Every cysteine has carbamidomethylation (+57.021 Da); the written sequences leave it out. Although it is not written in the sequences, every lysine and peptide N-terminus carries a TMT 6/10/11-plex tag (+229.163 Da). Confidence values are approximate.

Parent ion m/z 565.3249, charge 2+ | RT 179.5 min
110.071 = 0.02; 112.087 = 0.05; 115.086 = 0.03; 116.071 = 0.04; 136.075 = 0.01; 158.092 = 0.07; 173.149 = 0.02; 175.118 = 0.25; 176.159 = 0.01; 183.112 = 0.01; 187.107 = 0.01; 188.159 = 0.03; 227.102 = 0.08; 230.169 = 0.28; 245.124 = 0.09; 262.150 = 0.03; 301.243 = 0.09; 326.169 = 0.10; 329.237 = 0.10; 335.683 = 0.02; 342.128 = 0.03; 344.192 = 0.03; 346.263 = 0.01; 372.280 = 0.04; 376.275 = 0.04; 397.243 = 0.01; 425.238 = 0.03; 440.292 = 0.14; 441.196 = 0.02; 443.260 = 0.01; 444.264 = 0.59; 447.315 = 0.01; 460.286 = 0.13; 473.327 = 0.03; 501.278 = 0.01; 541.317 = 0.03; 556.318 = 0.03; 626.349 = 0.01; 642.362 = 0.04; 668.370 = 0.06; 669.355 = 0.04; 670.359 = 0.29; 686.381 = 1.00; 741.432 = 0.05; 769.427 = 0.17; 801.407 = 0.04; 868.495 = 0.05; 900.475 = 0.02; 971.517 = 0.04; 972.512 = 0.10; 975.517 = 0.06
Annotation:
ion	m/z
y1 +R	175.118
y2 +S	262.150
y4 +VV	460.286
y6 +PE	686.381
y7 +D	801.407
b1 +V	329.237
b2 +D	444.264
b3 +P	541.317
b4 +E	670.359
b5 +V	769.427
b6 +V	868.495
y1-NH3	158.092
y2-NH3	245.124
y3-NH3	344.192
y4-NH3	443.260
y6-H2O	668.370
y6-NH3	669.355
a1	301.243
a4	642.362
a5	741.432
prec-H2O++	556.318
VS internal	187.107
PE internal	227.102
PEV internal	326.169
DPE internal	342.128
PEVV internal	425.238
DPEV internal	441.196
R-NH3 immonium	112.087
intact tag	230.169
Assignment: VDPEVVSR
Certainty: confident, 99%
Modifications: only the fixed ones
Formula: C46[13C]4H85N12[15N]O16
Intensity explained: 84%
Bond coverage: 7 of 7
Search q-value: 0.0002
From protein: Uncharacterized protein (CHLRE_01g025400v5, A0A2K3E6E5)

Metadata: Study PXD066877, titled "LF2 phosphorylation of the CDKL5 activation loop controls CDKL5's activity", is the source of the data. Sample origin: Chlamydomonas reinhardtii. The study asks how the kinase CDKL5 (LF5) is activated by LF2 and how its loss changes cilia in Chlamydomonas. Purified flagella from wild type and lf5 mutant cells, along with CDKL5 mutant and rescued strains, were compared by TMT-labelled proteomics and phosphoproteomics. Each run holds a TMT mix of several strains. Sample conditions: method: TMT 6-plex, Q Exactive Plus. Proteins were proteolysed with trypsin. The peptide ions were fragmented by HCD.